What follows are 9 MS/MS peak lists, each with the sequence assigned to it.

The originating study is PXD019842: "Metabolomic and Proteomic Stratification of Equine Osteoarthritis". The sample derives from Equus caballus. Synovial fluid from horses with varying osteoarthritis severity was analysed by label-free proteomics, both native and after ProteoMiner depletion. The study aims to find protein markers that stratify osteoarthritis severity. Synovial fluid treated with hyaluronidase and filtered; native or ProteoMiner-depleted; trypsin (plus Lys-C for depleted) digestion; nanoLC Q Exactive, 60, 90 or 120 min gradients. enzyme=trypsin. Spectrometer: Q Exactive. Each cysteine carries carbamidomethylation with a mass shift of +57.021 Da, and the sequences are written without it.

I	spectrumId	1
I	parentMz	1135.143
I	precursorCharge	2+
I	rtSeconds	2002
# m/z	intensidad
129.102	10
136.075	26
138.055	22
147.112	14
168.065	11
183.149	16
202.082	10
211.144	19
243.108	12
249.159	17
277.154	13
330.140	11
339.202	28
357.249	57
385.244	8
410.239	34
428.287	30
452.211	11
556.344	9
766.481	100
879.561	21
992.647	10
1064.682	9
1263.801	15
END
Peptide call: IYSNQSALESLALIPLQAPLK
Estimated probability: 90%
Competing matches: none
Intensity explained: 90% | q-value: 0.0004 | Order not shown by the fragments: I1-Y2, S3-E9, S10-A12, P15-L16, P19-L20
Explained peaks: y1-H2O 129.102 | imm(Y) 136.075 | y1 147.112 | int IP-CO 183.149 | int SN 202.082 | int IP 211.144 | int NQ 243.108 | a2 249.159 | b2 277.154 | int SNQ 330.140 | int PLQ 339.202 | y3 357.249 | int SLAL 385.244 | int PLQA 410.239 | y4 428.287 | y5 556.344 | y7 766.481 | y8 879.561 | y9 992.647 | y12 1263.801

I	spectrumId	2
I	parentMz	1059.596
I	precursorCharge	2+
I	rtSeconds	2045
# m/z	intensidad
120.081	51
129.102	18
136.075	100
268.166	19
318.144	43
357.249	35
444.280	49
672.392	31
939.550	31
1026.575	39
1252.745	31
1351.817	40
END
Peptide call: ATYFGNIVLLSPAVIDSPLK
Estimated probability: 90%
Competing matches: none
Intensity explained: 100% | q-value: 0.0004 | Order not shown by the fragments: A1-I7, P12-V14, I15-D16, P18-K20
Explained peaks: imm(F) 120.081 | y1-H2O 129.102 | imm(Y) 136.075 | int PAV 268.166 | b3-H2O 318.144 | y3 357.249 | y4 444.280 | y6 672.392 | y9 939.550 | y10 1026.575 | y12 1252.745 | y13 1351.817

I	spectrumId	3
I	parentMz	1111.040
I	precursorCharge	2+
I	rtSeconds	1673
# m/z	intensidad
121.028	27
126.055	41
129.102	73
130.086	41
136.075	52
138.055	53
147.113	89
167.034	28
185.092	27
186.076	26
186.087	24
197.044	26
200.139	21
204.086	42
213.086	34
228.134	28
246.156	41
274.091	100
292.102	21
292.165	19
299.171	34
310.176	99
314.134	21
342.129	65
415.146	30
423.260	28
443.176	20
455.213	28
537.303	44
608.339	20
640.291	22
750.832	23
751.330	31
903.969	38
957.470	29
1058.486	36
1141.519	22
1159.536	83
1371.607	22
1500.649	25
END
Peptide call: SPDDPNRYITPDELANLYK
Estimated probability: 99%
Competing matches: none
Intensity explained: 72% | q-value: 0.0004 | Order not shown by the fragments: S1-P2, P5-I9, P11-D12
Explained peaks: y1-H2O 129.102 | y1-NH3 130.086 | imm(Y) 136.075 | y1 147.113 | b2 185.092 | int AN 186.087 | int NL-CO 200.139 | int PD 213.086 | int NL 228.134 | y2-H2O 292.165 | int LAN 299.171 | y2 310.176 | int TPD 314.134 | int PDE 342.129 | b4 415.146 | y3 423.260 | int TPDE 443.176 | int PDEL 455.213 | y4 537.303 | y5 608.339 | int PDELAN 640.291 | b13^2 750.832 | b13^2 isotope 751.330 | y15^2 903.969 | b9 1058.486 | b10-H2O 1141.519 | b10 1159.536 | b12 1371.607 | b13 1500.649

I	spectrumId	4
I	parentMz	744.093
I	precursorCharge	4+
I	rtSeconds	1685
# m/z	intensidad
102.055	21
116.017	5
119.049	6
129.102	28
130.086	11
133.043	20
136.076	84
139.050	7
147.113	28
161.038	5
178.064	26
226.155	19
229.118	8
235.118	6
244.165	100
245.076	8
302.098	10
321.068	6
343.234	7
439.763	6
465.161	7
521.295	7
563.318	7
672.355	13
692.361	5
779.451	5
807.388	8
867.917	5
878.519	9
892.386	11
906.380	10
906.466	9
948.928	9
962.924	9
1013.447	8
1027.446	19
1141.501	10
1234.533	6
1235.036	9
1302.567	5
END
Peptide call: CCTDSLAERRPCFSALELDEGYVPK
Estimated probability: 90%
Competing matches: none
Intensity explained: 75% | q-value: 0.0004 | Order not shown by the fragments: T3-A15
Explained peaks: imm(E) 102.055 | y1-H2O 129.102 | y1-NH3 130.086 | a1 133.043 | imm(Y) 136.076 | y1 147.113 | y2-H2O 226.155 | int LD 229.118 | y2 244.165 | int DE 245.076 | int DEG 302.098 | b2 321.068 | y3 343.234 | int DEGY 465.161 | y5 563.318 | y6 692.361 | y7 807.388 | b15^2 906.380 | b16^2 962.924 | b17^2 1027.446 | b19^2 1141.501 | b21^2 1234.533 | b21^2 isotope 1235.036

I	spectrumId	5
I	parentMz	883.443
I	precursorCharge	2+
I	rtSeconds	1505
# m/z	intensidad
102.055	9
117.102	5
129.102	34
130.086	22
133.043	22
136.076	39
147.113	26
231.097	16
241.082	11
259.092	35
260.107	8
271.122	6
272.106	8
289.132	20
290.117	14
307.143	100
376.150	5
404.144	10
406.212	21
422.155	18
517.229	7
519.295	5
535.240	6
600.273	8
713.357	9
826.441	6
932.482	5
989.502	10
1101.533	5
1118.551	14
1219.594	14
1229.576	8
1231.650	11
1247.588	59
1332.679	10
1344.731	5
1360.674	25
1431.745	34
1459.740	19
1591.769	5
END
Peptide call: EEYLIQRGEEIVCK
Estimated probability: 99%
Competing matches: none
Intensity explained: 92% | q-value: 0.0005 | Order not shown by the fragments: I5-R7
Explained peaks: a1 102.055 | y1-H2O 129.102 | y1-NH3 130.086 | imm(C(cam)) 133.043 | imm(Y) 136.076 | y1 147.113 | a2 231.097 | b2-H2O 241.082 | b2 259.092 | int VC 260.107 | y2-H2O 289.132 | y2-NH3 290.117 | y2 307.143 | b3-H2O 404.144 | y3 406.212 | b3 422.155 | b4-H2O 517.229 | y4 519.295 | b4 535.240 | b7 932.482 | b8 989.502 | b9 1118.551 | a10 1219.594 | b10-H2O 1229.576 | y10 1231.650 | b10 1247.588 | a11 1332.679 | y11 1344.731 | b11 1360.674 | a12 1431.745 | b12 1459.740

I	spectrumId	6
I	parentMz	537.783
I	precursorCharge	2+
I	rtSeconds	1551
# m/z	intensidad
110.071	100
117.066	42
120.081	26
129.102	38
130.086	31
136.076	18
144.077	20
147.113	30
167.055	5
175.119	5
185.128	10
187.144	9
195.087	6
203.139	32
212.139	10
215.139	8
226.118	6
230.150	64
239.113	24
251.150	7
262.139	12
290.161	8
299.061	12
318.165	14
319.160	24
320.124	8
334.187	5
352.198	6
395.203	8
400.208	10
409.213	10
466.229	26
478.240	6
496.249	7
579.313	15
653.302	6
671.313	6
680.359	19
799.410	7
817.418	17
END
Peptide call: ITHINFSDK
Estimated probability: 98%
Competing matches: none
Intensity explained: 37% | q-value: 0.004 | Order not shown by the fragments: I1-T2, I4-S7
Explained peaks: imm(H) 110.071 | imm(F) 120.081 | y1-H2O 129.102 | y1-NH3 130.086 | y1 147.113 | a2 187.144 | b2 215.139 | y2 262.139 | b3-H2O 334.187 | b3 352.198

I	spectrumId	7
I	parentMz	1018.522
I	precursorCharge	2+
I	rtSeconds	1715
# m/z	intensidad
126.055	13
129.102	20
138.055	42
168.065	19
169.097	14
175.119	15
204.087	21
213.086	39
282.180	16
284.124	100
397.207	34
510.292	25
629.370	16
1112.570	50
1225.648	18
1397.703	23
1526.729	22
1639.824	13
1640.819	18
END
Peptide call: DPALLEGDLPEQENVLQR
Estimated probability: 99%
Competing matches: none
Intensity explained: 78% | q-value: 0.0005 | Order not shown by the fragments: D1-P2, G7-D8, P10-E13, N14-Q17
Explained peaks: int PA 169.097 | y1 175.119 | b2 213.086 | int PAL 282.180 | b3 284.124 | b4 397.207 | b5 510.292 | y5 629.370 | y9 1112.570 | y10 1225.648 | y12 1397.703 | y13 1526.729 | y14 1639.824 | y14 isotope 1640.819

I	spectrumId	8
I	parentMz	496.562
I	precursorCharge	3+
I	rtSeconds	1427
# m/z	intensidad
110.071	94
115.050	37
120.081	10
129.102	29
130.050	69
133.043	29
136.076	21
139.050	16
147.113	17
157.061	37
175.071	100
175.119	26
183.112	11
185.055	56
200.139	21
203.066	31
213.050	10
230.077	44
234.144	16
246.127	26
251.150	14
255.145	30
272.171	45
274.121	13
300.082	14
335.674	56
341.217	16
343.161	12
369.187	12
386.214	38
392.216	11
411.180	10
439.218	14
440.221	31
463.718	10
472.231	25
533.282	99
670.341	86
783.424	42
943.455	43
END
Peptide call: DSDNLCLHFNPR
Estimated probability: 99%
Competing matches: none
Intensity explained: 74% | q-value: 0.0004 | Order not shown by the fragments: D1-S2, D3-L5
Explained peaks: imm(H) 110.071 | imm(F) 120.081 | imm(C(cam)) 133.043 | a2 175.071 | y1 175.119 | b2-H2O 185.055 | b2 203.066 | int DN 230.077 | int LC-CO 246.127 | int LH 251.150 | y2-NH3 255.145 | y2 272.171 | int LC 274.121 | b3-H2O 300.082 | y5^2 335.674 | int DNL 343.161 | y3-NH3 369.187 | y3 386.214 | y6^2 392.216 | int CLH 411.180 | y7-NH3^2 463.718 | y7^2 472.231 | y4 533.282 | y5 670.341 | y6 783.424 | y7 943.455

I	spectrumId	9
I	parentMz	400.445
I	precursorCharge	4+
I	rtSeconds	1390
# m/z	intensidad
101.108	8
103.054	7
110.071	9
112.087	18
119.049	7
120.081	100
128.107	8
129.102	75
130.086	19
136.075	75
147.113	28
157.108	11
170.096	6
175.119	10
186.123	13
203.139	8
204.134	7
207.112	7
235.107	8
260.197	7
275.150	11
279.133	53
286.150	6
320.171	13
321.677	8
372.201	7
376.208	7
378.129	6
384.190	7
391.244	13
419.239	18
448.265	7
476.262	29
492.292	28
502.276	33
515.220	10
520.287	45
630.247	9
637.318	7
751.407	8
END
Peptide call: RENDDFASFRVDK
Estimated probability: 90%
Competing matches: none
Intensity explained: 40% | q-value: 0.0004 | Order not shown by the fragments: R1-E2, N3-D4, F6-A7, S8-D12
Explained peaks: imm(K) 101.108 | imm(R-NH3) 112.087 | imm(F) 120.081 | y1-H2O 129.102 | y1-NH3 130.086 | y1 147.113 | b2 286.150 | a3 372.201 | y6^2 376.208 | int DDF 378.129 | b4 515.220 | b5 630.247 | y6 751.407